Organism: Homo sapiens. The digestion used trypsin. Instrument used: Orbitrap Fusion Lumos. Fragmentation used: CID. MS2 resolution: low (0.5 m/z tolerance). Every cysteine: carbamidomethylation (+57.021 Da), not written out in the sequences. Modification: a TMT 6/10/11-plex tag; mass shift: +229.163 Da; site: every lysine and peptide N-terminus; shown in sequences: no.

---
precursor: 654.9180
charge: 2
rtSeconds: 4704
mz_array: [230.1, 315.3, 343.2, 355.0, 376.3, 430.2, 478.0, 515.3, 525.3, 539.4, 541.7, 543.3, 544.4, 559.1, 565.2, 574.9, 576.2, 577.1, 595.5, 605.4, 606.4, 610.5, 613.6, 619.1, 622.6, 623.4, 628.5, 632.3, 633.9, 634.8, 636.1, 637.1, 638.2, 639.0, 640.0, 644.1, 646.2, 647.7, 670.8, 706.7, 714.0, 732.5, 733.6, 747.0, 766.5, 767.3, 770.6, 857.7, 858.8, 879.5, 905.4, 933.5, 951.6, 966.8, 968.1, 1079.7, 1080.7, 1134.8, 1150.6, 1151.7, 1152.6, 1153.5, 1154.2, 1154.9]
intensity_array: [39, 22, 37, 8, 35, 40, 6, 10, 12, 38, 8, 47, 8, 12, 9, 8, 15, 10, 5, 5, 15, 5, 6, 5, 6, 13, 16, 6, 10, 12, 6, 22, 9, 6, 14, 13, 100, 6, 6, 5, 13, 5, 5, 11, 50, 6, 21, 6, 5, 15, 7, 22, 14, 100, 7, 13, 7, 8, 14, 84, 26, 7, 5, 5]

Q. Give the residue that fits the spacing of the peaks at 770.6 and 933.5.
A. The spacing of 162.9 matches tyrosine (Y), whose residue mass is 163.1.

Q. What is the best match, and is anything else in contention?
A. {"ISILNYK": 0.90}

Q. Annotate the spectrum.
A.
mz,ion
315.3,a_1
343.2,b_1
376.3,y_1
430.2,b_2
515.3,a_3
525.3,b_3-H2O
539.4,y_2
543.3,b_3
544.4,b_3+i
628.5,a_4
646.2,parent-H2O^2
766.5,y_4
767.3,y_4+i
770.6,b_5
879.5,y_5
905.4,a_6
933.5,b_6
966.8,y_6

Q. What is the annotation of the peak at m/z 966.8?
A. m/z 966.8 is identified as y_6, representing the last 6 residues (SILNYK), charge 1+.